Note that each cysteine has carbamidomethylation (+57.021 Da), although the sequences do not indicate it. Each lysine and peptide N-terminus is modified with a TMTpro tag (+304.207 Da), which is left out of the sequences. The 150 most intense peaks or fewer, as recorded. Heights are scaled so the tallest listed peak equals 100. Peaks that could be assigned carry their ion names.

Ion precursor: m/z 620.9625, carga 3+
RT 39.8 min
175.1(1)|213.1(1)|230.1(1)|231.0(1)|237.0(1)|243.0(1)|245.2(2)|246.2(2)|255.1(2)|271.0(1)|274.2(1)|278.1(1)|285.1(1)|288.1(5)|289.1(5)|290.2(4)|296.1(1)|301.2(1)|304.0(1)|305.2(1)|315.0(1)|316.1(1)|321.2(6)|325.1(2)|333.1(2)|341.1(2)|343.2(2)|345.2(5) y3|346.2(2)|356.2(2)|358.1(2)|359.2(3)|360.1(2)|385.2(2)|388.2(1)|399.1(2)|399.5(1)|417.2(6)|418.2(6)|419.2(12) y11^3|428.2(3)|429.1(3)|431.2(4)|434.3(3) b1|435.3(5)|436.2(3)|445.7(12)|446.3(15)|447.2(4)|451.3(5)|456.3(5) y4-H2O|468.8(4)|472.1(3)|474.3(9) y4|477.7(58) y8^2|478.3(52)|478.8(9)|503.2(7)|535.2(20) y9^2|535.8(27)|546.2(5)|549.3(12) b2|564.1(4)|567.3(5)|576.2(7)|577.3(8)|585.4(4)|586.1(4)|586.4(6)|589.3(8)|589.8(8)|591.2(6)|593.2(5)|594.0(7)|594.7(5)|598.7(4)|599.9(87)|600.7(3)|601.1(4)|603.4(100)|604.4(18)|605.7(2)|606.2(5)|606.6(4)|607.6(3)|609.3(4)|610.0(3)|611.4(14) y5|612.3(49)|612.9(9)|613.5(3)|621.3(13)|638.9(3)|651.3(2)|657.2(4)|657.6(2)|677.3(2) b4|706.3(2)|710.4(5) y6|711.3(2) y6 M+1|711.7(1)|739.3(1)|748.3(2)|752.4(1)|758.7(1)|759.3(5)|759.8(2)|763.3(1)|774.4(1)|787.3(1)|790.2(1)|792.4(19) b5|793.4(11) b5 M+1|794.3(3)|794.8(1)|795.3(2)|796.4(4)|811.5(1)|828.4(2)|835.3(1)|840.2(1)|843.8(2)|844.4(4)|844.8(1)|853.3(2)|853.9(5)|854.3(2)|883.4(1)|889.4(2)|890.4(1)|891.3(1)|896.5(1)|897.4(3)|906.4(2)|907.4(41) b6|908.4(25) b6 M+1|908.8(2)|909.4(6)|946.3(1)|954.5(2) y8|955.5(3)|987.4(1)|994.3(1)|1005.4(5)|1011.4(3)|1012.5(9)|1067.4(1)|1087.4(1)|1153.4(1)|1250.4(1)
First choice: EDGADDPM(+15.99)VHEAVR
Assignment confidence: 0.99
Theoretical neutral mass: 1859.8644 Da
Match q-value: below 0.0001
Taxon: Streptomyces formicae
Measured neutral mass: 1859.866 Da
Stretches of unproven order: P7-M8, A12-R14

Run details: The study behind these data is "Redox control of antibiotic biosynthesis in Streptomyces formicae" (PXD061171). This sample is of Streptomyces formicae origin. Experimental condition: material: whole-cell biomass; medium: SFM agar; time: 5 days growth. The protease used was trypsin. Data were collected with CID fragmentation on Orbitrap Eclipse. Fragment m/z values are accurate only to about 0.5.